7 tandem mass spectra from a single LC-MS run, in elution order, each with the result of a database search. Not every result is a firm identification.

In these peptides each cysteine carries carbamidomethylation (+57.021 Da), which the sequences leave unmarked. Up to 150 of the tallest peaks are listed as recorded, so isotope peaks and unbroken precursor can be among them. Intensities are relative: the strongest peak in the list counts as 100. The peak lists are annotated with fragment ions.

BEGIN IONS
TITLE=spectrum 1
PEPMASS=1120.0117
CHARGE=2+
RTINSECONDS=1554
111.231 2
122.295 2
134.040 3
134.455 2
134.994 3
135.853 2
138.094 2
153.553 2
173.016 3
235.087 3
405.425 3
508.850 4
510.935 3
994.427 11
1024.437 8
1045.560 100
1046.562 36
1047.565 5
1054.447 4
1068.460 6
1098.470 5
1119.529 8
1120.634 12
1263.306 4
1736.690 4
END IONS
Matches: no reliable match

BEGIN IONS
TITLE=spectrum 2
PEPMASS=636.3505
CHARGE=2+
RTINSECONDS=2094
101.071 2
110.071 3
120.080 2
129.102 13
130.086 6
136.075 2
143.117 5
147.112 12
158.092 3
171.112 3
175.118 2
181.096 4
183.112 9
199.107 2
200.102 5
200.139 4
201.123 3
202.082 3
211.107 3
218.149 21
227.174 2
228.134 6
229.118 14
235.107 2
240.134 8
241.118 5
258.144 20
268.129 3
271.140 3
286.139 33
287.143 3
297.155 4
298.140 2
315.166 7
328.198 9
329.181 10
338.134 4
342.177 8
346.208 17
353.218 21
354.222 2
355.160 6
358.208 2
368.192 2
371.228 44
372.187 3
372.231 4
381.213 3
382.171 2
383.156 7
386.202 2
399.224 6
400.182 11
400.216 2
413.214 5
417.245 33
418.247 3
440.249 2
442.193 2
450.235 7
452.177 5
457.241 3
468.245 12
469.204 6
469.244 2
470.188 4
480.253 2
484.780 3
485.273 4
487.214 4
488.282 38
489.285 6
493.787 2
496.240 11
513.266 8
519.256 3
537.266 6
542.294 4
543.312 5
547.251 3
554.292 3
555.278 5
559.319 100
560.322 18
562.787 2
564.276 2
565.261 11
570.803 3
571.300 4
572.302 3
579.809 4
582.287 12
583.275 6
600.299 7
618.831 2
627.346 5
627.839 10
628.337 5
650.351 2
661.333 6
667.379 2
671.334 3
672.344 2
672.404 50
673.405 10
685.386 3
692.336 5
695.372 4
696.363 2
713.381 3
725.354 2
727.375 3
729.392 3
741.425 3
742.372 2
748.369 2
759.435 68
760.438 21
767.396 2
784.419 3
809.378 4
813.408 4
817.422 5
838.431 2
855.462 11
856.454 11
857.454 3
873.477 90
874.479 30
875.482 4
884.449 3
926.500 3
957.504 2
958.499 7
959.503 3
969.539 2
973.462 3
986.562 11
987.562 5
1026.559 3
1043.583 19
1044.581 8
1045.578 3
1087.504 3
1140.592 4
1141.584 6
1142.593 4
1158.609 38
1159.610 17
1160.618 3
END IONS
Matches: unknown

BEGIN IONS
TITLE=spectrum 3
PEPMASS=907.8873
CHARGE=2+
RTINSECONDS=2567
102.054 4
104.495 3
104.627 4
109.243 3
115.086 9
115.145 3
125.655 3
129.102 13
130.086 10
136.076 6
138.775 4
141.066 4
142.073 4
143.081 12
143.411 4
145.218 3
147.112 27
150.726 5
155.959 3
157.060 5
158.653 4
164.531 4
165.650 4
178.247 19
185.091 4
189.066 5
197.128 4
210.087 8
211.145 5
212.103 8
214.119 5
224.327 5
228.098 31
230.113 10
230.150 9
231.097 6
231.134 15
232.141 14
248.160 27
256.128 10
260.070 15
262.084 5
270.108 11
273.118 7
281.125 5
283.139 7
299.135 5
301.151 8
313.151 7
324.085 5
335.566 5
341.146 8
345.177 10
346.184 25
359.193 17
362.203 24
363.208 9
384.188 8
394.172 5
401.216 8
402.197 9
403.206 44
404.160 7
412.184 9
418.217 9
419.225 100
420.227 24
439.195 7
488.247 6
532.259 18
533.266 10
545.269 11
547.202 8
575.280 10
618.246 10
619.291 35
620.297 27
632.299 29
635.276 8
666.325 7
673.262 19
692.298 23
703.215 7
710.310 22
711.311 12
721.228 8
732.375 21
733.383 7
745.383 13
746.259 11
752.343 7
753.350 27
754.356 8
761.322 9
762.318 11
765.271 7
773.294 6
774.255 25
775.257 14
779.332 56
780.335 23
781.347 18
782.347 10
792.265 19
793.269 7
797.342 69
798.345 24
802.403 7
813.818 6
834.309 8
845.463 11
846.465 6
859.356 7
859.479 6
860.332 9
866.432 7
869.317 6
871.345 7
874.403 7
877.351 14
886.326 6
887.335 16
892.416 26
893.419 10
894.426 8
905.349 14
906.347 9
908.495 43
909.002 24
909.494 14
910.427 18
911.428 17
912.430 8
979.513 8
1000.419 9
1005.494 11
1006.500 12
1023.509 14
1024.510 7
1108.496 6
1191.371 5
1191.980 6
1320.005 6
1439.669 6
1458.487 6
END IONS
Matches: no confident match

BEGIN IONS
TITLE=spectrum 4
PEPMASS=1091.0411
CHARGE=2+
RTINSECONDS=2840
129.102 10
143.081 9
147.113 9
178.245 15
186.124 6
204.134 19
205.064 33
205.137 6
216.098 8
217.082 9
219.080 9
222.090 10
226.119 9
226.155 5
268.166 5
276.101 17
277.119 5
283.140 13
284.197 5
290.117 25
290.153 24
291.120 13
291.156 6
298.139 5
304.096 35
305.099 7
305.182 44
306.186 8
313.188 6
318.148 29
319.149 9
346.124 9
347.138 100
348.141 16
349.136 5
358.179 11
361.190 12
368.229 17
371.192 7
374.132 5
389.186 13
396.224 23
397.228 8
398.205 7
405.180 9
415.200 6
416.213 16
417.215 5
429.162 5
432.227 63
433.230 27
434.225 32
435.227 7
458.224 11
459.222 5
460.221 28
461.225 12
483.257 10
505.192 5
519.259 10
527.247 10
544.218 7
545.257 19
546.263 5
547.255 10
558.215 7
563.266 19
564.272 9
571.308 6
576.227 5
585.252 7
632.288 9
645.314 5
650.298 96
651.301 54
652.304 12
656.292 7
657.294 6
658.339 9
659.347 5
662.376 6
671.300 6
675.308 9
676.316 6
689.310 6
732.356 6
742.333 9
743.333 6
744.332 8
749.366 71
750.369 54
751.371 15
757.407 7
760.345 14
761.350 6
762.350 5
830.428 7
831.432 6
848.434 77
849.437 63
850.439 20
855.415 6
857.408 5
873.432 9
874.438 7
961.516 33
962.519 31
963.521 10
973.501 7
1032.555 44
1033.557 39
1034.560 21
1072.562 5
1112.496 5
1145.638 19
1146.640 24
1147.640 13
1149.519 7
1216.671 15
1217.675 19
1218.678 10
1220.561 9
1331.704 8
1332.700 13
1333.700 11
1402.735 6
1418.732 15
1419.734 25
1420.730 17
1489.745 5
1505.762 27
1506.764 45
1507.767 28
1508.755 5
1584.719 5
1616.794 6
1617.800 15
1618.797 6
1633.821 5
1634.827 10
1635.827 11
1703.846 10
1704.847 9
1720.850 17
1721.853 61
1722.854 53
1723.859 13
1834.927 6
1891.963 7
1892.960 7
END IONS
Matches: not identified
Some peaks fit a peptide that may have been co-isolated: AAM(ox)GISQSSDALAIVVSEETGK, 2+, precursor 1090.54. Ions: 143.081 -> b(2), 147.113 -> y(1), 204.134 -> y(2), 290.117 -> b(3), 305.182 -> y(3), 347.138 -> b(4), 434.225 -> y(4), 460.221 -> b(5), 547.255 -> b(6), 563.266 -> y(5), 650.298 -> y(6), 675.308 -> b(7), 749.366 -> y(7), 762.350 -> b(8), 848.434 -> y(8), 961.516 -> y(9), 1032.555 -> y(10), 1145.638 -> y(11), 1216.671 -> y(12), 1331.704 -> y(13), 1418.732 -> y(14), 1505.762 -> y(15), 1633.821 -> y(16), 1720.850 -> y(17)

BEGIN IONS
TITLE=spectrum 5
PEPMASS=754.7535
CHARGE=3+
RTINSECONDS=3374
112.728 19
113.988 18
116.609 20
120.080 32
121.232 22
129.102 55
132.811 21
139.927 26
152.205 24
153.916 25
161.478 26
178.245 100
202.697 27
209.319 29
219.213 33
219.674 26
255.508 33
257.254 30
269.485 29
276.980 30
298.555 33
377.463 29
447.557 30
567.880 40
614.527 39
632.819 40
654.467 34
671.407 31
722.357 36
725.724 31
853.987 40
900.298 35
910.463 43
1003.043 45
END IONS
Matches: none found

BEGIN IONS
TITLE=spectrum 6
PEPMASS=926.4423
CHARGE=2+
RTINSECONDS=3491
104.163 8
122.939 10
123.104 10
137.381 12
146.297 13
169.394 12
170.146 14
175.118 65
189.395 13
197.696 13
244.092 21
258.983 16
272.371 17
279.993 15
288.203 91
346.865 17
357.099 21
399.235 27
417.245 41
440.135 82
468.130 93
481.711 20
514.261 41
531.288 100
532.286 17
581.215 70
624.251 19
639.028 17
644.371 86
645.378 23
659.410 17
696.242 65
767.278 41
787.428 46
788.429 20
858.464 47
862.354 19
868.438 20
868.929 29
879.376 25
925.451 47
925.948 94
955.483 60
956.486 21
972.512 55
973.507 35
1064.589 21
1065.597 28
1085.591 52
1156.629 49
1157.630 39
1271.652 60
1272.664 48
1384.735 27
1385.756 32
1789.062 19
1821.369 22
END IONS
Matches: no reliable match

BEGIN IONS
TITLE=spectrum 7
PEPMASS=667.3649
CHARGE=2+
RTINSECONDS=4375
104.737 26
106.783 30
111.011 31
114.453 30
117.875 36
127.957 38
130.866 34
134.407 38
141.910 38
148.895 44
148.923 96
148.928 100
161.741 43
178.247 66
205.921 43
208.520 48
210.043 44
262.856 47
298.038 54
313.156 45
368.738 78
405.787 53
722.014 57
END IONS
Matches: no confident match

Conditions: The material is from Prevotella intermedia ATCC 25611 = DSM 20706. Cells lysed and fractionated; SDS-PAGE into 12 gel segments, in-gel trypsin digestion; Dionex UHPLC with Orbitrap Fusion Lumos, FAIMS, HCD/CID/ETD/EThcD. Conditions of this sample: strain: ATCC 25611. The enzyme used for digestion was trypsin. Instrument for these spectra: Orbitrap Fusion Lumos.